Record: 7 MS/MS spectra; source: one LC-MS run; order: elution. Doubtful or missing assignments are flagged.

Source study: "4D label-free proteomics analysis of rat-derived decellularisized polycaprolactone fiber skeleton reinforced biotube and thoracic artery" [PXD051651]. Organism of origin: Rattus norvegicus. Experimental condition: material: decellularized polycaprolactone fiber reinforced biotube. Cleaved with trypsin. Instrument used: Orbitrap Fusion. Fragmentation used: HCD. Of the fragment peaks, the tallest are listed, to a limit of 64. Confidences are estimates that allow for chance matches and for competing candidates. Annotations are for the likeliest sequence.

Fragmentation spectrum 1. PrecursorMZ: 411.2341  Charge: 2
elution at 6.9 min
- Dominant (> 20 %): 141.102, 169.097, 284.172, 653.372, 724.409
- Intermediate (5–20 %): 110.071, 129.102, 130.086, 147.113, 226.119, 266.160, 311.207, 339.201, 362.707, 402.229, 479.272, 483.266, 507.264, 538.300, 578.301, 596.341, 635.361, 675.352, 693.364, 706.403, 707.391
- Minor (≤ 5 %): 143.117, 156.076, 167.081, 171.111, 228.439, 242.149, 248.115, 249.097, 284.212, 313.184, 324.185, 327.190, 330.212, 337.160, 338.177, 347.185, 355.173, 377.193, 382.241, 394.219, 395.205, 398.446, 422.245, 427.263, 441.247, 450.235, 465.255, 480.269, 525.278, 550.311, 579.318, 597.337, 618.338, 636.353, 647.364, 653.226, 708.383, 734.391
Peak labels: imm(H) = 110.07, y(1)-18 = 129.10, y(1)-17 = 130.09, a(2) = 141.10, internal GL-28 = 143.12, y(1) = 147.11, b(2) = 169.10, internal GL = 171.11, b(3) = 226.12, internal AGL = 242.15, y(2)-18 = 266.16, y(2) = 284.17, a(4) = 311.21, internal LAQ = 313.18, y(6)^2 = 327.19, internal AQH = 337.16, b(7)^2 = 338.18, b(4) = 339.20, y(7)^2 = 362.71, y(3)-18 = 394.22, y(3)-17 = 395.21, p-18^2 = 402.23, y(4)-18 = 465.26, y(4) = 483.27, b(6) = 538.30, y(5)-17 = 579.32, y(6)-17 = 636.35, a(7) = 647.36, y(6) = 653.37, b(7) = 675.35, y(7)-17 = 707.39, y(7) = 724.41
Putative IDs:
1. PAGLAQHK (99%)
Calculated mass: 820.4555 Da
Share of listed intensity explained: 82%
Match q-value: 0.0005
Source protein: Decorin (Dcn, Q01129)
Measured neutral mass: 820.454 Da

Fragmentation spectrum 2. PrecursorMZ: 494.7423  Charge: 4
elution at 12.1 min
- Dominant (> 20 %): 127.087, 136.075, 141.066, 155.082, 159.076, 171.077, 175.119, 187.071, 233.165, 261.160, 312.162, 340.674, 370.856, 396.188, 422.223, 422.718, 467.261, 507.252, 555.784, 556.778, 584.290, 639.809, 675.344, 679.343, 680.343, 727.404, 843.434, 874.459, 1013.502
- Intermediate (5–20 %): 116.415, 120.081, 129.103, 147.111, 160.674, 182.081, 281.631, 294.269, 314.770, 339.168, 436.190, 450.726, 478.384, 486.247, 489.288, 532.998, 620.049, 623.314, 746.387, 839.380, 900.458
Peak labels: internal GP-28 = 127.09, internal GP = 155.08, a(2) = 159.08, internal P(+15.99)G = 171.08, y(1) = 175.12, b(2) = 187.07, internal P(+15.99)GPA = 339.17, y(11)^3 = 370.86, internal QGPP(+15.99) = 396.19, y(8)^2 = 422.22, b(5)-18 = 436.19, y(9)^2 = 450.73, y(4) = 489.29, y(10)^2 = 507.25, y(11)^2 = 555.78, y(12)^2 = 584.29, y(13)-17^2 = 639.81, y(6) = 675.34, y(7) = 746.39, y(8) = 843.43, y(9) = 900.46, y(10) = 1013.50
Putative IDs:
1. GEP(+15.99)GPAGVQGPP(+15.99)GPAGEEGKR (70%)
2. GEPGP(+15.99)AGVQGPP(+15.99)GPAGEEGKR (5%)
The fragments leave the site open.
Measured neutral mass: 1974.940 Da

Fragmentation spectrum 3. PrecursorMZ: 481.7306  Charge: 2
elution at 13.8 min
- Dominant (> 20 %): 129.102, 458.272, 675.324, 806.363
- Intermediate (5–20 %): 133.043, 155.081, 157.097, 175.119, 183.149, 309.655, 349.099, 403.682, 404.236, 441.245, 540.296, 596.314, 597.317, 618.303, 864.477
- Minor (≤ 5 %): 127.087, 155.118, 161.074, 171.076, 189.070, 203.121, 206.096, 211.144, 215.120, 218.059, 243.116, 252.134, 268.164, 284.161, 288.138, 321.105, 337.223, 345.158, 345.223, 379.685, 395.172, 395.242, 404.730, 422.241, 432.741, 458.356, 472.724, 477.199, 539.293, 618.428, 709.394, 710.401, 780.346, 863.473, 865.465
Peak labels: a(2) = 129.10, imm(C(cam)) = 133.04, b(2) = 157.10, internal MG-28 = 161.07, internal P(+15.99)G = 171.08, y(1) = 175.12, internal MG = 189.07, internal GC(+57.02) = 218.06, internal P(+15.99)GI = 284.16, b(3) = 288.14, y(5)^2 = 309.66, b(4) = 345.16, y(3) = 345.22, internal MGC(+57.02) = 349.10, y(7)-17^2 = 395.17, y(7)^2 = 403.68, y(4)-17 = 441.25, y(4) = 458.27, p-18^2 = 472.72, y(5) = 618.30, y(6) = 675.32, y(7) = 806.36
Putative IDs:
1. GVMGC(+57.02)P(+15.99)GIR (90%)
Calculated mass: 961.4474 Da
Share of listed intensity explained: 77%
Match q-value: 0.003
Measured neutral mass: 961.447 Da

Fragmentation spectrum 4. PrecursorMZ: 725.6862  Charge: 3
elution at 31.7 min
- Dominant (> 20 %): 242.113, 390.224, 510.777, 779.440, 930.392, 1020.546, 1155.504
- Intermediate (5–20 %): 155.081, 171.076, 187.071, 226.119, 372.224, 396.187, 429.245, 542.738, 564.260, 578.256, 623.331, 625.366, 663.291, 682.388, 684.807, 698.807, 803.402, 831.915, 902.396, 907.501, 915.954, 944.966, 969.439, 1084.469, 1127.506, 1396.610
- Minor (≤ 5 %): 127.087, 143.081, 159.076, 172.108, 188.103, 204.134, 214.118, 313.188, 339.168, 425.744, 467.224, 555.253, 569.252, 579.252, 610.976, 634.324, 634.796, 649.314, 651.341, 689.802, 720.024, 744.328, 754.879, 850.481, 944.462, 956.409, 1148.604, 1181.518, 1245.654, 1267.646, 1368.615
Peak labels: nothing assigned
Putative IDs: no reliable match
Measured neutral mass: 2174.037 Da

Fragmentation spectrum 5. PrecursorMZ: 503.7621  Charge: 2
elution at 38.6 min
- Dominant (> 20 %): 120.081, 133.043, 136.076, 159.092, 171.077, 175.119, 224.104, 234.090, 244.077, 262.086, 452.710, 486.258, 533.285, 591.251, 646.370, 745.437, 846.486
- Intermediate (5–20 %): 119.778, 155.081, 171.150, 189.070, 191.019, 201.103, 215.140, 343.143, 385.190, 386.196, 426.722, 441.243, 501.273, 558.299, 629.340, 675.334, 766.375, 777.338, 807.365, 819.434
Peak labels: a(1) = 133.04, y(1) = 175.12, a(2) = 234.09, b(2)-18 = 244.08, b(2) = 262.09, b(3)-18 = 343.14, y(4) = 533.29, y(5)-17 = 629.34, y(5) = 646.37, y(6) = 745.44, y(7) = 846.49
Putative IDs:
1. C(+57.02)TVLMLNR (99%)
Calculated mass: 1005.5100 Da
Share of listed intensity explained: 46%
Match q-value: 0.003
Source protein: Solute carrier family 35 member A1 (Slc35a1, A0A0G2JZH4)
Measured neutral mass: 1005.510 Da

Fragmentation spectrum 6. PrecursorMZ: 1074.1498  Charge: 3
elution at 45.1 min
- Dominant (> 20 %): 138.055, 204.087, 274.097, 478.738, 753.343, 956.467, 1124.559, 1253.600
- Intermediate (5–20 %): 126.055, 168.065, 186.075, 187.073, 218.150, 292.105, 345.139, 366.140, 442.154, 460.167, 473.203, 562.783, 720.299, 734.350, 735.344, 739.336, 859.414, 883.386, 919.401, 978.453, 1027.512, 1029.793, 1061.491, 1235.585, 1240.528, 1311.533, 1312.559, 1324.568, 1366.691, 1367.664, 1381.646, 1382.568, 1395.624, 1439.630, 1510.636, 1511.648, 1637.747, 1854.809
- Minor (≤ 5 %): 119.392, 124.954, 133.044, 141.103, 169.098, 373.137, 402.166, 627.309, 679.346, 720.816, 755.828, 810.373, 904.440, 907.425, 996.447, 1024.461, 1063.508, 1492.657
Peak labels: internal PA-28 = 141.10, internal PA = 169.10, b(2) = 187.07, y(2) = 218.15, a(4) = 345.14, b(4) = 373.14, b(5)-18 = 442.15, b(5) = 460.17, y(9)^2 = 478.74, y(11)^2 = 562.78, y(12)^2 = 627.31, b(8) = 753.34, y(8) = 859.41, y(9) = 956.47, y(10) = 1027.51, y(11) = 1124.56, y(12)-18 = 1235.59, y(12) = 1253.60, b(14) = 1311.53, y(13) = 1366.69, b(15) = 1382.57, b(17) = 1510.64, b(17) isotope = 1511.65
Putative IDs:
1. GEGESPPVN(+0.98)GADEAAGATGDAIEPAPPSQEAEAK (80%)
Measured neutral mass: 3219.428 Da

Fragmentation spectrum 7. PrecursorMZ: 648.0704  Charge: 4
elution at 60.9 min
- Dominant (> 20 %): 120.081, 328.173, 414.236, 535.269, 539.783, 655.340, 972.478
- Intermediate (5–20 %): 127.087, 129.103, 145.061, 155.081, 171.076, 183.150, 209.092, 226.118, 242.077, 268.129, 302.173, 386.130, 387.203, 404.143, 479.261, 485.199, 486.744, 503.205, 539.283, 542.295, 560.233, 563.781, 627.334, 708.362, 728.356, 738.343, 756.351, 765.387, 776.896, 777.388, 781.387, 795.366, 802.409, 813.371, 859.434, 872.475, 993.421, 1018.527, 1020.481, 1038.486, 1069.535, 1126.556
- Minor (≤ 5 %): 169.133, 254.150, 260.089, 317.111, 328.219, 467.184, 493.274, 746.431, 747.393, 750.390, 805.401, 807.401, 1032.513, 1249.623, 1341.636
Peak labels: imm(F) = 120.08, internal GP-28 = 127.09, y(1)-18 = 129.10, b(2) = 145.06, internal GP = 155.08, internal P(+15.99)G = 171.08, internal GPA = 226.12, b(3)-18 = 242.08, internal VGP = 254.15, b(3) = 260.09, internal GPP(+15.99) = 268.13, b(4) = 317.11, y(7)^2 = 328.17, b(5)-18 = 386.13, b(5) = 404.14, y(4) = 414.24, internal PVGPAG = 479.26, b(6)-18 = 485.20, y(10)^2 = 486.74, b(6) = 503.21, y(11)^2 = 535.27, y(6) = 542.30, b(7) = 560.23, y(12)^2 = 563.78, y(7) = 655.34, a(9) = 728.36, b(9)-18 = 738.34, b(9) = 756.35, b(10)-18 = 795.37, y(8) = 802.41, b(10) = 813.37, y(9) = 859.43, y(10) = 972.48, b(13)-18 = 1020.48, b(13) = 1038.49, y(11) = 1069.54, y(12) = 1126.56, y(15) = 1341.64
Putative IDs:
1. GSDGSVGPVGPAGPIGSAGPP(+15.99)GFP(+15.99)GAP(+15.99)GPK (70%)
Measured neutral mass: 2588.252 Da